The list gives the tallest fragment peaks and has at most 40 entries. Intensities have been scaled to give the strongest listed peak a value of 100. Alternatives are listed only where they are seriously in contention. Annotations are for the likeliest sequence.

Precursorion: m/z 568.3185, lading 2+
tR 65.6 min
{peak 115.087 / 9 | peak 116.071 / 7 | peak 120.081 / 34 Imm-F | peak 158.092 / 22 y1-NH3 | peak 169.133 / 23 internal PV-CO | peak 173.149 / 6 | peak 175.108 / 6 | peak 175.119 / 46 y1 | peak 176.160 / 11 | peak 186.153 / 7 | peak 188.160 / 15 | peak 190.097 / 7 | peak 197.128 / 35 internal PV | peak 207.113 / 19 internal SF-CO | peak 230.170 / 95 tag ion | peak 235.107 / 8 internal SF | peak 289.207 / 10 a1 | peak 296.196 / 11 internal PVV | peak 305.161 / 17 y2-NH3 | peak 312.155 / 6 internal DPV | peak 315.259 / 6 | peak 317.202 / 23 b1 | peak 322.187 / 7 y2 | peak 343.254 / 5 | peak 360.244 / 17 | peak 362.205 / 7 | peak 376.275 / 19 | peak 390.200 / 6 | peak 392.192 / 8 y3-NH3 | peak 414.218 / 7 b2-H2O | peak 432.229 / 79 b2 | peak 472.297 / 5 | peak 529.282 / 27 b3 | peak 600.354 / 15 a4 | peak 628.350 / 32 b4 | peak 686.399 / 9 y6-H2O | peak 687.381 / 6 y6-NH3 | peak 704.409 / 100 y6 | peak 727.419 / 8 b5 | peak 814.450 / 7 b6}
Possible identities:
1. (+229.16)-SDPVVSFR (firm)
Modifications: a TMT 6/10/11-plex tag on the N-terminus
Formula: C48[13C]4H83N12[15N]O15
Share of listed intensity explained: 83%

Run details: Proteolysis: trypsin. Note that the data were acquired on Q Exactive with HCD fragmentation.